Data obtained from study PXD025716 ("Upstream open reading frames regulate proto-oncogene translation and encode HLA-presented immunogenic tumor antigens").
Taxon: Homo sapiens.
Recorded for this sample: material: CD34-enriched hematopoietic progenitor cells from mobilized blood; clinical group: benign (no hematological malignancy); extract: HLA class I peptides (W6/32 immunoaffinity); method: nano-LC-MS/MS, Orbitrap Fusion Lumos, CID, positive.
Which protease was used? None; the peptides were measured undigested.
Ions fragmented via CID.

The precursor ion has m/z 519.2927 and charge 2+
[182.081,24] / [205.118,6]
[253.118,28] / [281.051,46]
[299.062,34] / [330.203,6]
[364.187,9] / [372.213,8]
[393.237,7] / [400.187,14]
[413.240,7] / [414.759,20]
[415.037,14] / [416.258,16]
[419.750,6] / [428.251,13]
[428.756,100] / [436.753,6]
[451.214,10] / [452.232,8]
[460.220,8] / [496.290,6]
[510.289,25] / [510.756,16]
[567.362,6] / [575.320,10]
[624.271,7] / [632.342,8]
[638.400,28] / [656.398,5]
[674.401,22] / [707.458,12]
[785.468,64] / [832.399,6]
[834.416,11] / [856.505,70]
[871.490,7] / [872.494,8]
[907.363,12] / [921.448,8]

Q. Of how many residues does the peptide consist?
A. Residues: 9.

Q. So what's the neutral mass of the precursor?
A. Subtract 1.00728 from the m/z and multiply the result by 2: 1036.571 Da.

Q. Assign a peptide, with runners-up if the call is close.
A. SRLPLAFAY
Posterior probability: 99%

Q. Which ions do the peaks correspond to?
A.
182.081: y1
253.118: y2
393.237: b7++
400.187: y3
419.750: b8-H2O++
428.756: b8++
510.289: precursor-H2O++
567.362: b5
638.400: b6
785.468: b7
856.505: b8

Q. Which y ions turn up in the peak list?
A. y1, y2 and y3.

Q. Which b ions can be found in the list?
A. b5, b6, b7 and b8.